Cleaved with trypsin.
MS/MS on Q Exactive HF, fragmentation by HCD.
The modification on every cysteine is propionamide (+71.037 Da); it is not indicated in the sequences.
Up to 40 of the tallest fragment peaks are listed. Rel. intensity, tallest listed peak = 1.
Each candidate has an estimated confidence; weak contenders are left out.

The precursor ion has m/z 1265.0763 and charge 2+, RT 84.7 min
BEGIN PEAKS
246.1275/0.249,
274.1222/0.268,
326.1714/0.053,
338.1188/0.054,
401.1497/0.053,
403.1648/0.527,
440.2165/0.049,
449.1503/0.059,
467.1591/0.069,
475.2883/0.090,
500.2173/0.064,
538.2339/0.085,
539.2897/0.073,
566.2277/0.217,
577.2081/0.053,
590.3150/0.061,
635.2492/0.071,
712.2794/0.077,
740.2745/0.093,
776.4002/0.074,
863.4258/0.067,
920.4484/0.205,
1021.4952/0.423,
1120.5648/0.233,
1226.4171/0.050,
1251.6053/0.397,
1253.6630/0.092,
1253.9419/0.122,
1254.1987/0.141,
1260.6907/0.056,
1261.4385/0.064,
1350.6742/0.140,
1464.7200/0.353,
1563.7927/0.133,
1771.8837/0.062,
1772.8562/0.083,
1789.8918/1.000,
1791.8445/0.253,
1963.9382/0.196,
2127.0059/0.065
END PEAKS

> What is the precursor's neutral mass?
Mass (neutral) 2528.138 Da, computed as (m/z − 1.00728) × 2.

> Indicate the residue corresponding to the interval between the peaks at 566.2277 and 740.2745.
The step is 174.0468; cysteine (C) with propionamide has residue mass 174.0463 and matches it.

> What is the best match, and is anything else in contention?
CVEYCPEVNVMVTGSWDQTVK
Confidence: secure
Other contenders: none close

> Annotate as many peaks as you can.
a2 (246.1275); b2 (274.1222); internal PEV (326.1714); internal YC (338.1188); internal CPE (401.1497); b3 (403.1648); internal PEVN (440.2165); internal EYC-H2O (449.1503); internal EYC (467.1591); y4 (475.2883); internal CPEV (500.2173); a4 (538.2339); b4 (566.2277); y5 (590.3150); a5 (712.2794); b5 (740.2745); y6 (776.4002); y7 (863.4258); y8 (920.4484); y9 (1021.4952); y10 (1120.5648); y11 (1251.6053); y12 (1350.6742); y13 (1464.7200); y14 (1563.7927); y16-H2O (1771.8837); y16-NH3 (1772.8562); y16 (1789.8918); y17 (1963.9382); y18 (2127.0059)